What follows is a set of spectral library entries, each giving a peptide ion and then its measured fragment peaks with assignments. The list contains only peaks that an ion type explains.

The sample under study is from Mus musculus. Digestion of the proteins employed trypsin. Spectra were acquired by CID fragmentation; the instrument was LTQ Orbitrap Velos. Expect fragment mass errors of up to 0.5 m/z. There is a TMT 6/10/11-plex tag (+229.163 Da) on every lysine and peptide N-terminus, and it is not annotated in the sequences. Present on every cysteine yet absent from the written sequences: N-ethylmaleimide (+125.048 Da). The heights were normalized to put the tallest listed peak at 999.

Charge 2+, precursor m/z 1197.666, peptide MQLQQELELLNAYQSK
463.32: 320 "y2"
489.26: 305 "b2"
602.40: 258 "b3"
730.43: 485 "b4"
754.39: 397 "y4"
825.42: 403 "y5"
826.43: 253 "y5 isotope"
858.52: 280 "b5"
939.51: 999 "y6"
940.46: 657 "y6 isotope"
987.45: 665 "b6"
1052.55: 725 "y7"
1100.51: 570 "b7"
1165.63: 816 "y8"
1166.63: 705 "y8 isotope"
1229.62: 912 "b8"
1230.57: 810 "b8 isotope"
1294.66: 453 "y9"
1342.70: 746 "b9"
1407.67: 375 "y10"
1455.76: 528 "b10"
1536.75: 270 "y11"
1569.86: 266 "b11"
1640.73: 252 "b12"
ID confidence: firm, 99%

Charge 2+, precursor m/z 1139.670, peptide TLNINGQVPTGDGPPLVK
376.30: 161 "y1"
475.34: 52 "y2"
558.31: 54 "b3"
671.38: 63 "b4"
782.57: 124 "y5"
785.36: 93 "b5"
839.52: 999 "y6"
840.50: 200 "y6 isotope"
954.56: 49 "y7"
970.49: 280 "b7"
971.45: 78 "b7 isotope"
1011.61: 63 "y8"
1052.57: 79 "b8-NH3"
1069.55: 754 "b8"
1070.52: 203 "b8 isotope"
1095.67: 75 "y9-NH3"
1130.81: 63 "parent-H2O++"
1191.65: 48 "y10-H2O"
1209.64: 754 "y10"
1210.60: 183 "y10 isotope"
1308.67: 112 "y11"
1422.61: 96 "b12-NH3"
1439.65: 877 "b12"
1440.68: 223 "b12 isotope"
1493.78: 89 "y13"
1496.64: 66 "b13"
1607.74: 85 "y14"
1902.86: 120 "b17"
ID confidence: firm, 99%